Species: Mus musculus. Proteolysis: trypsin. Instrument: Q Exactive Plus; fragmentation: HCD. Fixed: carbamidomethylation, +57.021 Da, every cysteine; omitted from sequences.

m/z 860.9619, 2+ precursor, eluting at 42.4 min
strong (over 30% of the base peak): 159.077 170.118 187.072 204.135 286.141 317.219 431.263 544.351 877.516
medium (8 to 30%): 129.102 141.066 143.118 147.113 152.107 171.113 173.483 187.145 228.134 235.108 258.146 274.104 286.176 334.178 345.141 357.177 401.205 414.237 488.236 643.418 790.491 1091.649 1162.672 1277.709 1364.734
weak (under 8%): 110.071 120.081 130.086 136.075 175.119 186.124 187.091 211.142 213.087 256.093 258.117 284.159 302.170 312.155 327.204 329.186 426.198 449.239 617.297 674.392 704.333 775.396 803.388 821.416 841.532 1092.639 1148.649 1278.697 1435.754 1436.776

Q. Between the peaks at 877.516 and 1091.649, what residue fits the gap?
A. Gap 214.133: lysine (K) with hydroxyisobutyrylation, residue mass 214.132.

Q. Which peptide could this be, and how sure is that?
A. GEVASDAK(+86.04)SFVLNLGK
Assignment confidence: 90%

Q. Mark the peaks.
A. 187.07 b2, 286.14 b3, 204.14 y2, 877.52 y8, 544.35 y5, 159.08 a2, 431.26 y4, 317.22 y3, 1091.65 y9, 643.42 y6, 790.49 y7, 274.10 internal-ASD, 1364.73 y12, 228.13 internal-LN, 414.24 y4-NH3, 147.11 y1, 401.21 internal-DAK(+86.04), 357.18 b4, 129.10 y1-H2O, 1162.67 y10, 1277.71 y11, 334.18 internal-SFV, 171.11 internal-VA, 488.24 internal-SDAK(+86.04), 345.14 internal-ASDA, 258.15 a3, 286.18 internal-AK(+86.04), 143.12 internal-VA-CO, 235.11 internal-SF, 256.09 internal-ASD-H2O, 449.24 internal-K(+86.04)SF, 327.20 internal-VLN, 284.16 internal-K(+86.04)S-H2O, 130.09 y1-NH3, 186.12 y2-H2O, 120.08 immonium F, 302.17 internal-K(+86.04)S, 426.20 b5-H2O